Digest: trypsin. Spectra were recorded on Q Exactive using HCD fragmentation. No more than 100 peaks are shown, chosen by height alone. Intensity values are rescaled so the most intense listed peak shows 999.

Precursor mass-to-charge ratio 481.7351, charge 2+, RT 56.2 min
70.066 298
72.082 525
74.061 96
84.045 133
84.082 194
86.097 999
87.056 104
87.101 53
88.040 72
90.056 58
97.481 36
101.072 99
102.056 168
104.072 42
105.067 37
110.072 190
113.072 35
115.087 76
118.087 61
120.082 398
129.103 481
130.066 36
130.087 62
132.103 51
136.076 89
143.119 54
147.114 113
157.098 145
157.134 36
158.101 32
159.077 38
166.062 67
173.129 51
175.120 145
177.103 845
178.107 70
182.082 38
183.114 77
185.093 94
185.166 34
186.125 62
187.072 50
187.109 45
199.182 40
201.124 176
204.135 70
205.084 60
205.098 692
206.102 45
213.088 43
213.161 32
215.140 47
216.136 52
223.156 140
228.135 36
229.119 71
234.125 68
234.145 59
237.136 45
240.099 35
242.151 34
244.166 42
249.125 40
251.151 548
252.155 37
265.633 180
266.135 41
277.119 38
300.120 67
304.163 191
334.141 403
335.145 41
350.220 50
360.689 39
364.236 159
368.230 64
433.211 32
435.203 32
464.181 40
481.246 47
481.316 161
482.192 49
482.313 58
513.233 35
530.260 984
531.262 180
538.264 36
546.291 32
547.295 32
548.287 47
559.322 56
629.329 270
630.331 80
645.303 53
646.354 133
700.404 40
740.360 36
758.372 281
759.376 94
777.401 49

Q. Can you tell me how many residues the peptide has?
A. 8 amino acid residues.

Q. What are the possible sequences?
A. GFEVPEER, 0.98

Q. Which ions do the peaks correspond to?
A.
530.260,b5
177.103,a2
205.098,b2
72.082,V immonium
334.141,b3
120.082,F immonium
70.066,P immonium
758.372,y6
629.329,y5
304.163,y2
265.633,y4++
531.262,b5 M+1
201.124,int(EV-CO)
102.056,E immonium
175.120,y1
84.045,E-H2O immonium
759.376,y6 M+1
630.331,y5 M+1
229.119,int(EV)
178.107,a2 M+1
206.102,b2 M+1
266.135,y4++ M+1
335.145,b3 M+1
249.125,int(FE-CO)
277.119,int(FE)
740.360,y6-H2O
513.233,y4-NH3
433.211,b4

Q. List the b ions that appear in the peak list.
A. b2, b3, b4 and b5.